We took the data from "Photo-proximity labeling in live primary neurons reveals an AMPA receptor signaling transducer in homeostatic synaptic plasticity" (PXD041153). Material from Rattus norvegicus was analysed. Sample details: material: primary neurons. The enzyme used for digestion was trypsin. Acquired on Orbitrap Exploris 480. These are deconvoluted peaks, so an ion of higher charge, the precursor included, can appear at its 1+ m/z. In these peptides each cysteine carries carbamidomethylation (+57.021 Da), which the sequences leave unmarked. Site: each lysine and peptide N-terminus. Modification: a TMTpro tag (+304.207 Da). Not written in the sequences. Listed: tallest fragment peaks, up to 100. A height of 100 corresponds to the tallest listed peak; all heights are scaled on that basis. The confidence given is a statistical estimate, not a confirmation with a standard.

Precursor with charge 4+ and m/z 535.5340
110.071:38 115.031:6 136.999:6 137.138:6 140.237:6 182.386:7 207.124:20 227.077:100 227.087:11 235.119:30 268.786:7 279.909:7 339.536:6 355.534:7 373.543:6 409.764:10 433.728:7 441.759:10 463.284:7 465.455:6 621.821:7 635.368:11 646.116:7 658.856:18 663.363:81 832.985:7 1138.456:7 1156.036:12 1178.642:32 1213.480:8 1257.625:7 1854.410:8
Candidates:
#1 GTAEPHSASDAGM[Oxidation]KR - probable, 90%
Modifications: oxidation on M13
Calculated monoisotopic mass: 2138.1035 Da
Error: +1.6 ppm
Bonds covered: 4 of 14
Measured neutral mass: 2138.107 Da
Order taken from the database: G1-T2, A3-E4, P5-H6, S7-D10, A11-R15
Assignments: 110.071 -> imm. H; 409.764 -> y5-CH4SO++; 441.759 -> y5++; 463.284 -> b2+; 621.821 -> y9++; 635.368 -> a4+; 663.363 -> b4+; 1178.642 -> y9-CH4SO+; 1257.625 -> b10+